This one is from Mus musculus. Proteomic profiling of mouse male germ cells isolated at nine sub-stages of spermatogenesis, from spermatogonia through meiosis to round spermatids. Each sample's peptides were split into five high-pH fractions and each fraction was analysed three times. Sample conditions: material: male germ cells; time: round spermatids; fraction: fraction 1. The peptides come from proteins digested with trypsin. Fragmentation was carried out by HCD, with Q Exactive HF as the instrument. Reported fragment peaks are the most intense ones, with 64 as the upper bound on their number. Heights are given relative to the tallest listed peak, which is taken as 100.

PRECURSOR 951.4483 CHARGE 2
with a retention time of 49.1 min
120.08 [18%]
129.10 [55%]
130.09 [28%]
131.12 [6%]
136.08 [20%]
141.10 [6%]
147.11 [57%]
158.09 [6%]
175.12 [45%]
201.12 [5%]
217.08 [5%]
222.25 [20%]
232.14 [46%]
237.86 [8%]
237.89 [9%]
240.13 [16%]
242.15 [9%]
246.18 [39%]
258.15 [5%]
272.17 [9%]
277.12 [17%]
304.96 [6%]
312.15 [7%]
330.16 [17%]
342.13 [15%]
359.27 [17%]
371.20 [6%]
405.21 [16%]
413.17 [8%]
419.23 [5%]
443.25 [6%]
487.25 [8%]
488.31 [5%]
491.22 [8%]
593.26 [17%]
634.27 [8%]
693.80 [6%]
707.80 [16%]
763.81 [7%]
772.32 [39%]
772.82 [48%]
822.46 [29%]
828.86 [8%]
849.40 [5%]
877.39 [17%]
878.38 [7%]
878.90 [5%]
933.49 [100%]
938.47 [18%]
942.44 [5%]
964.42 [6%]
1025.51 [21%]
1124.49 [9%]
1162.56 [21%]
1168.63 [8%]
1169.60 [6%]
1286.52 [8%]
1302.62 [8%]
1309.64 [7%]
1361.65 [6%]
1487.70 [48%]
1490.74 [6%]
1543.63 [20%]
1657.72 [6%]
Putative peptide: KEGYDFHSSSEFEIVK
How sure: 99%
PTMs: none
Theoretical neutral mass: 1900.8843 Da
Precursor mass error: -1.2 ppm
Share of listed intensity explained: 48%
Bond coverage: 10 of 15
Taxon: Mus musculus
Precursor neutral mass: 1900.882 Da
Order taken from the database: K1-E2, G3-D5, S9-E11
Annotated peaks: 120.08 immonium F; 129.10 y1-18; 130.09 y1-17; 136.08 immonium Y; 147.11 y1; 240.13 b2-18; 246.18 y2; 258.15 b2; 359.27 y3; 488.31 y4; 593.26 b5; 634.27 b11^2; 707.80 b12^2; 763.81 b13-17^2; 772.32 b13^2; 772.82 b13^2+i; 828.86 b14^2; 877.39 b7; 938.47 y8; 942.44 p-18^2; 964.42 b8; 1025.51 y9; 1162.56 y10; 1309.64 y11; 1543.63 b13